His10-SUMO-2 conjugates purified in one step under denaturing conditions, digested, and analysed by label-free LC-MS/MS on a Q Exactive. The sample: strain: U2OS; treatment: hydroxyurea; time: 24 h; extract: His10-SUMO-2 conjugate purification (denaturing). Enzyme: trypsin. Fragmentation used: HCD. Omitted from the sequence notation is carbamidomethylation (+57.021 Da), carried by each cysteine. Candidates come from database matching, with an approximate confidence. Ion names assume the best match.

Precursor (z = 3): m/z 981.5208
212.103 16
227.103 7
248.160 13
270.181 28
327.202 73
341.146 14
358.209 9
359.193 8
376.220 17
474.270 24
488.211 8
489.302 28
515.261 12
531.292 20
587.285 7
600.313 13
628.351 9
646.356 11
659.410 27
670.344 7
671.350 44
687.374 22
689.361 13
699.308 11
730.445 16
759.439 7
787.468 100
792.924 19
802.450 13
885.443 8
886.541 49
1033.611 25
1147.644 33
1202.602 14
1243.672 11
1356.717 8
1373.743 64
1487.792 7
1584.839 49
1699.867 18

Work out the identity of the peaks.
787.468,y8
327.202,b3
1373.743,y13
886.541,y9
1584.839,y15
671.350,b7-H2O
1147.644,y11
489.302,y4
270.181,b2
659.410,y6
1033.611,y10
474.270,b4
687.374,y13^2
531.292,b5
792.924,y15^2
1699.867,y16
376.220,y3
212.103,internal-PN
730.445,y7
341.146,internal-NPE
689.361,b7
802.450,b8
248.160,y2
600.313,b6-H2O
699.308,internal-PNPENF
1243.672,b12
358.209,y3-H2O
359.193,y3-NH3
488.211,internal-PENF
1356.717,y13-NH3
227.103,internal-PE
1487.792,y14
587.285,internal-PENFV

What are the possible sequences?
[Carbamyl]-LLGFGSALLDNVDPNPENFVGAGIIQTK
Chance of being right: 90%
Competing matches: nothing close

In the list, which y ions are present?
y2, y3, y4, y6, y7, y8, y9, y10, y11, y13, y14, y15 and y16.

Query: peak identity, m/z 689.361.
m/z 689.361 = b7; the first 7 residues (LLGFGSA), charge 1+.